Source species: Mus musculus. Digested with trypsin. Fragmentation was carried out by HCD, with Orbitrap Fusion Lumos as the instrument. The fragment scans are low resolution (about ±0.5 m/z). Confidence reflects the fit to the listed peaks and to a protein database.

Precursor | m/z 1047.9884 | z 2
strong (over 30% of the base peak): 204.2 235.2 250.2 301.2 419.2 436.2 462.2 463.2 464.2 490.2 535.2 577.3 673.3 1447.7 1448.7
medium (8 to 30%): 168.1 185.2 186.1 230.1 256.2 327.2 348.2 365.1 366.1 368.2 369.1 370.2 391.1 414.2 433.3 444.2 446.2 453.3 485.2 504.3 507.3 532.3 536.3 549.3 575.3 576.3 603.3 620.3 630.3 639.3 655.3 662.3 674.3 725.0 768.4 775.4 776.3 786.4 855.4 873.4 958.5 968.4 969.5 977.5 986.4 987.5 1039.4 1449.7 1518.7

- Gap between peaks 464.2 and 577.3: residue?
  The two peaks differ by 113.1; this matches leucine or isoleucine (L/I), residue mass 113.1.

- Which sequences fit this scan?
  GGDYALAPGSQTSDLSLPDCK
Match confidence: high

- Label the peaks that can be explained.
  b3 = 230.1, y2 = 250.2, y3-NH3 = 348.2, y3 = 365.1, a5 = 436.2, y4-H2O = 444.2, b5-H2O = 446.2, y4 = 462.2, y4 M+1 = 463.2, b5 = 464.2, a6 = 549.3, y5 = 575.3, b6 = 577.3, a7 = 620.3, b7-H2O = 630.3, y6 = 662.3, y7 = 775.4, y8-NH3 = 873.4, y9 = 977.5, y14 = 1447.7, y14 M+1 = 1448.7, y15 = 1518.7

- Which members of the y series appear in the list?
  y2, y3, y4, y5, y6, y7, y9, y14 and y15.

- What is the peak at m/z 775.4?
  The ion y7 gives the peak at m/z 775.4; it corresponds to the last 7 residues (LSLPDCK), charge 1+.

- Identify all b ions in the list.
  b3, b5 and b6.